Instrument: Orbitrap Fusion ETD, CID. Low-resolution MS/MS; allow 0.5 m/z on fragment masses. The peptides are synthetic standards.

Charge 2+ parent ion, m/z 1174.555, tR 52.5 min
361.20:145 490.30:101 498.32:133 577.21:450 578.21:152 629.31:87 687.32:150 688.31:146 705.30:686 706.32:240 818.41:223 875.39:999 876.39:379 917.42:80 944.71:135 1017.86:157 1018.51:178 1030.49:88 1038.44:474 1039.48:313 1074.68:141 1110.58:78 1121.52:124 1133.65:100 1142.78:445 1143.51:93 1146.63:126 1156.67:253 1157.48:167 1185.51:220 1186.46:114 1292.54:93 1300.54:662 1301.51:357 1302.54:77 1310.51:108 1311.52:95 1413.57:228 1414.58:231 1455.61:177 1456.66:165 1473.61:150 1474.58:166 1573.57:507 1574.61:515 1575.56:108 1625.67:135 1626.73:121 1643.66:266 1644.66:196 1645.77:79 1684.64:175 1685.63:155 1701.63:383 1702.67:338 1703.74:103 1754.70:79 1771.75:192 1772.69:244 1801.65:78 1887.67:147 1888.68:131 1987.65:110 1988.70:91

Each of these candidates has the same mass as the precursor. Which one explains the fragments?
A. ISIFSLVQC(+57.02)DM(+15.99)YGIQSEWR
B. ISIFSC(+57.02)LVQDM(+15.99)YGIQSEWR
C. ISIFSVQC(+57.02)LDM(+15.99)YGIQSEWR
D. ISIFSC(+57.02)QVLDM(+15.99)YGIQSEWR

C.

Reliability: 99%
Marked peaks: 361.20 -> y2; 490.30 -> y3; 577.21 -> y4; 578.21 -> y4 13C; 629.31 -> b6-H2O; 687.32 -> y5-H2O; 705.30 -> y5; 706.32 -> y5 13C; 818.41 -> y6; 875.39 -> y7; 876.39 -> y7 13C; 917.42 -> b8-H2O; 944.71 -> y15++; 1017.86 -> y16++; 1030.49 -> b9-H2O; 1038.44 -> y8; 1039.48 -> y8 13C; 1074.68 -> y17++; 1185.51 -> y9; 1186.46 -> y9 13C; 1292.54 -> b11-H2O; 1300.54 -> y10; 1301.51 -> y10 13C; 1310.51 -> b11; 1311.52 -> b11 13C; 1413.57 -> y11; 1414.58 -> y11 13C; 1455.61 -> b12-H2O; 1456.66 -> b12-H2O 13C; 1473.61 -> b12; 1474.58 -> b12 13C; 1573.57 -> y12; 1574.61 -> y12 13C; 1625.67 -> b14-H2O; 1643.66 -> b14; 1644.66 -> b14 13C; 1684.64 -> y13-NH3; 1685.63 -> y13-NH3 13C; 1701.63 -> y13; 1702.67 -> y13 13C; 1754.70 -> b15-NH3; 1771.75 -> b15; 1772.69 -> b15 13C; 1887.67 -> y15; 1888.68 -> y15 13C